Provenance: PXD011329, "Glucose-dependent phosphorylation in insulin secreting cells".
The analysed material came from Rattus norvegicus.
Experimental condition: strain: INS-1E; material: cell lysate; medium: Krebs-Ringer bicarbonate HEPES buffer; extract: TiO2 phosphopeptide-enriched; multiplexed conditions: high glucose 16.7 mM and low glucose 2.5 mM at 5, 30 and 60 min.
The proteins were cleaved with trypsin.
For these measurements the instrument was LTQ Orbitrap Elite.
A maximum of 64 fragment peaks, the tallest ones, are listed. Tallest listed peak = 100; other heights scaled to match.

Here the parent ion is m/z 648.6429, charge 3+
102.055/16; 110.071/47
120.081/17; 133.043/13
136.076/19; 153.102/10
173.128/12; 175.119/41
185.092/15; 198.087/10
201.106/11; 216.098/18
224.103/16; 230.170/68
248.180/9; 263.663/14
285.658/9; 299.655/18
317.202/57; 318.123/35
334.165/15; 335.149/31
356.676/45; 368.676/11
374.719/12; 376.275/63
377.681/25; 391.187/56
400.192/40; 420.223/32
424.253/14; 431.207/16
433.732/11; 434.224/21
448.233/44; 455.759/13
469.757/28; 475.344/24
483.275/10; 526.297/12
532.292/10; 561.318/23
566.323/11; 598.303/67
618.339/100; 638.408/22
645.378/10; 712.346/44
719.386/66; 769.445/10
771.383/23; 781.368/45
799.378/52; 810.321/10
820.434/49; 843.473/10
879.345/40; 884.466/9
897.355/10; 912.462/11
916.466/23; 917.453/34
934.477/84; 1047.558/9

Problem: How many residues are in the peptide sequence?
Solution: It contains 15 residues.

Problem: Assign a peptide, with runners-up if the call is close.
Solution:
- (+229.16)-SPS(+79.97)DNSLNTTGIIC(+57.02)R, 0.95

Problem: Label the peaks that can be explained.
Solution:
m/z 133.04: C(cam) immonium
m/z 175.12: y1
m/z 198.09: internal NT-H2O
m/z 216.10: internal NT
m/z 230.17: intact tag
m/z 317.20: b1
m/z 318.12: y2-NH3
m/z 335.15: y2
m/z 431.21: y3-NH3
m/z 448.23: y3
m/z 483.28: b3-H3PO4
m/z 561.32: y4
m/z 598.30: b4-H3PO4
m/z 618.34: y5
m/z 712.35: b5-H3PO4
m/z 719.39: y6
m/z 799.38: b6-H3PO4
m/z 810.32: b5
m/z 820.43: y7
m/z 879.35: b6-H2O
m/z 897.36: b6
m/z 912.46: b7-H3PO4
m/z 916.47: y8-H2O
m/z 917.45: y8-NH3
m/z 934.48: y8
m/z 1047.56: y9

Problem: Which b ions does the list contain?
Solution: b1, b5 and b6.

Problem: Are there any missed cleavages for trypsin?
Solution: No, none.

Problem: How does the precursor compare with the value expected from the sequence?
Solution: The calculated m/z equals 648.6414; accordingly, the error equals +2.4 ppm.

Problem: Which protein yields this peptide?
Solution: Trafficking protein particle complex subunit 10 (Trappc10, F1MAQ4), residues 683 to 697; the same sequence is also encoded elsewhere (other genes: 1).